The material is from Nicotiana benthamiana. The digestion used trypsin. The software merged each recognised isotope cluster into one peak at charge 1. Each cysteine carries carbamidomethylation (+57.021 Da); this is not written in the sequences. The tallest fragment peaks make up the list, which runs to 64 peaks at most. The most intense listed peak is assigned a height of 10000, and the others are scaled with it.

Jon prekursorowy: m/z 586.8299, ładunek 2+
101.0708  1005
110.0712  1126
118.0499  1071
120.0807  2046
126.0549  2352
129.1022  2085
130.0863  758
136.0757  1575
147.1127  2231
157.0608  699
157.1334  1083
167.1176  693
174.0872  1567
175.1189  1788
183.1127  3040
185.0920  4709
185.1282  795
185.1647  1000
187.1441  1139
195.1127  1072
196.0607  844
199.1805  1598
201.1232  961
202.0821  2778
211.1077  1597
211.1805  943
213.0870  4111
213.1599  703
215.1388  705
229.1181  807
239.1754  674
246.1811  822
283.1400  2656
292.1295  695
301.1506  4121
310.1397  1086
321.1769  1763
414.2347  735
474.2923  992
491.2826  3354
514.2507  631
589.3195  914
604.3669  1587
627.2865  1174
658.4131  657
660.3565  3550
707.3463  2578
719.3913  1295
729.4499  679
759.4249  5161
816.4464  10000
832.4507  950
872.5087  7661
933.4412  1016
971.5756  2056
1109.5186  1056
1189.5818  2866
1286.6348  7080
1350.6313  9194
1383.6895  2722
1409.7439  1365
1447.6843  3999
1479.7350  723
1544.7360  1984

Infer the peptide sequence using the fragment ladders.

The precursor sits at m/z 586.8299 with charge 2+, so the neutral mass is 1171.645 Da.

y-ion series, C-terminus onward, starting at 19.018 (water plus a proton):
y1 147.1127: +128.0949 = K
y2 246.1811: +99.0684 = V
y4 474.2923: +228.1112 = a gap that may be D + L/I, or E + V, or M + P (this step gives no order)
y5 589.3195: +115.0272 = D
y6 660.3565: +71.0370 = A
y7 759.4249: +99.0684 = V
y8 872.5087: +113.0838 = L/I
y9 971.5756: +99.0669 = V
The whole peptide (MH+) lies 201.08 above the last y ion, matching a gap that may be N + S (this step gives no order)

b series, reading in from the N-terminus, initial value a proton (1.007):
b2 202.0821: +201.0748 = a gap that may be N + S (this step gives no order)
b3 301.1506: +99.0685 = V
b4 414.2347: +113.0841 = L/I

What the steps support is [gap 201.0748]VLVAD[gap 228.1112]VK; they leave the rest open. Each L may be isoleucine.

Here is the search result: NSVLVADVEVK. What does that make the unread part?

201.0748 Da is NS, whose residues add up to 201.075.
228.1112 Da is VE, whose residues add up to 228.111.
Total: 1171.645 Da calculated, 1171.645 Da from the precursor.

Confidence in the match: 99%
Identified fragments: y1 (147.1127), y2 (246.1811), y4 (474.2923), y5 (589.3195), y6 (660.3565), y7 (759.4249), y8 (872.5087), y9 (971.5756), b2 (202.0821), b3 (301.1506), b4 (414.2347), y1-18 (129.1022), y1-17 (130.0863), b3-18 (283.1400), a2 (174.0872)